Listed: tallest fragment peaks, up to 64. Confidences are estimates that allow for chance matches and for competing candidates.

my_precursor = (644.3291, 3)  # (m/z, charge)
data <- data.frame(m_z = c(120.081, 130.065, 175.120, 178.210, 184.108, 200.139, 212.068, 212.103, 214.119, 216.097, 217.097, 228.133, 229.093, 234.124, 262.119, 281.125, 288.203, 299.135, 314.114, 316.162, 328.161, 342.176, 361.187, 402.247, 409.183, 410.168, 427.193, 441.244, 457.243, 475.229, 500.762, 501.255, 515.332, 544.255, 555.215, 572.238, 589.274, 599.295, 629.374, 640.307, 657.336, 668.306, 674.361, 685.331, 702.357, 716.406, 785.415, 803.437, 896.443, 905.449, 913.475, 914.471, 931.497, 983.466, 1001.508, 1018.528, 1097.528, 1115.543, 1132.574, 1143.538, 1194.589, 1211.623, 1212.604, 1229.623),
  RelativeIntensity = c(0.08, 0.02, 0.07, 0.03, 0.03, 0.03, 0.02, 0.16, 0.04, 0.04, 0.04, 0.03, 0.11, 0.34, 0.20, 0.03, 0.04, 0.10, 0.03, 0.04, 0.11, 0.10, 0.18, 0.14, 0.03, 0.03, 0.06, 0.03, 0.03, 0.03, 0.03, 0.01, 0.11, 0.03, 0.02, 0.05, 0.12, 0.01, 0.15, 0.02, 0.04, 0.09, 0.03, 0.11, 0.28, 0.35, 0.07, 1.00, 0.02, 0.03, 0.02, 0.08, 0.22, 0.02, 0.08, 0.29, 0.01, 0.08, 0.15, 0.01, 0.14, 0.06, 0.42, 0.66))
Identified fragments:
imm F	120.081
y1	175.120
int. PN-CO	184.108
int. NL-CO	200.139
int. PN	212.103
int. VN	214.119
int. SQ	216.097
int. NL	228.133
int. NN	229.093
a2	234.124
b2	262.119
int. PNS-H2O	281.125
y2	288.203
int. PNS	299.135
int. VNN	328.161
int. NNL	342.176
b3	361.187
y3	402.247
int. PNSQ	427.193
int. VNNL	441.244
y8-H2O²⁺	457.243
b4	475.229
y9-H2O²⁺	500.762
y9-NH3²⁺	501.255
y4	515.332
b5	589.274
y5	629.374
a6	674.361
b6-NH3	685.331
b6	702.357
y6	716.406
y7	803.437
y8-NH3	914.471
y8	931.497
b9-NH3	983.466
y9-NH3	1001.508
y9	1018.528
y10-NH3	1115.543
y10	1132.574
y11-H2O	1211.623
y11-NH3	1212.604
y11	1229.623
Possible identities:
- NFVNNLPNSQSSNINLR	0.99
Modified residues: none
Molecular formula: C81H131N27O28
Precursor error: -0.1 ppm
Explained intensity: 89%
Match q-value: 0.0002
Protein: Uncharacterized protein LOC113508006 isoform X1 (LOC113508006, A0A7E5X249)
Taxon: Trichoplusia ni
Stretches of unproven order: N1-F2

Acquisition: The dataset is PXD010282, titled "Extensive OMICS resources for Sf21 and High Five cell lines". The study's record names Spodoptera frugiperda and Trichoplusia ni. Conditions of this sample: strain: High Five; material: cells; extract: tryptic peptides, high pH reversed-phase prefractionated; method: MaxQuant Andromeda peak list, HCD FTMS. Proteolysis: trypsin. Where isotope peaks gave a fragment's charge, it was converted to its singly charged m/z.